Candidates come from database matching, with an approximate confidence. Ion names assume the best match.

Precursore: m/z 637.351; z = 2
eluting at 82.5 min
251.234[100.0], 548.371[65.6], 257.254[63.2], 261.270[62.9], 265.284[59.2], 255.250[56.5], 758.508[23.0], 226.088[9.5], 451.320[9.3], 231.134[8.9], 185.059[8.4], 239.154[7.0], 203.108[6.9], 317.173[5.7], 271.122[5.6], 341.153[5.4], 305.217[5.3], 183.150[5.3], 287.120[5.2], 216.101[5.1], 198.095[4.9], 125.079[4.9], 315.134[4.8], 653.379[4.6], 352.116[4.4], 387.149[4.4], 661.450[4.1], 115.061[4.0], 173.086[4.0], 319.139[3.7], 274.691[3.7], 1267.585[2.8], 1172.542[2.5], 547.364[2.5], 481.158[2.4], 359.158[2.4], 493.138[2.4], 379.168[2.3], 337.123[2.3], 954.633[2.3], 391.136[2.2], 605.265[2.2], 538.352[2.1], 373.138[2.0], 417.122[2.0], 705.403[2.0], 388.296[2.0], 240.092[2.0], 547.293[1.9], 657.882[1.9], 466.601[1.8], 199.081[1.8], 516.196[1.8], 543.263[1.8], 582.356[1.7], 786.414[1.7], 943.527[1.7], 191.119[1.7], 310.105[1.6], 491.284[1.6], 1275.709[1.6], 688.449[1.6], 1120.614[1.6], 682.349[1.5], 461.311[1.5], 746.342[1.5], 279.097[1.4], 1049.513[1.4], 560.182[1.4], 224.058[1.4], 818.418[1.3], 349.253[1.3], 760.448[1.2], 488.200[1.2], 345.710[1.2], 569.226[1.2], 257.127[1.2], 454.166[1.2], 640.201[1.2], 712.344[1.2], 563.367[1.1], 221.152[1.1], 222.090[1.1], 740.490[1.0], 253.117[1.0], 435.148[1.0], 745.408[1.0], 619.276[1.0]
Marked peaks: 451.320 = y1+, 548.371 = y2+, 661.450 = y3+, 758.508 = y4+, 387.149 = b3+, 516.196 = b4+, 359.158 = a3+, 488.200 = a4+
What it could be:
- [Acetyl]-TNEEPLPK[TMTpro] - 0.98
Chemical formula: C50[13C]7H93N11[15N]2O19 | Explained intensity: 17% | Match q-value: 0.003 | Protein: Pre-mRNA-splicing regulator WTAP (I79_003975, G3H1F0) | Species: Cricetulus griseus

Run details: The sample was taken from Cricetulus griseus. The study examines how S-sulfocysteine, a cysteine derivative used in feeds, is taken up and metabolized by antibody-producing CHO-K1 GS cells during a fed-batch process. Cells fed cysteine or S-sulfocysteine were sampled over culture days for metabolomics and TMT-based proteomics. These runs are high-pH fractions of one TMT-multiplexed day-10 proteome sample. Sample conditions: run type: fraction series; strain: CHO-K1 GS; material: cells; extract: tryptic peptides, high pH reversed-phase fraction; fraction: fraction 1. Enzymatic digestion was performed using trypsin. Data acquired on timsTOF Pro.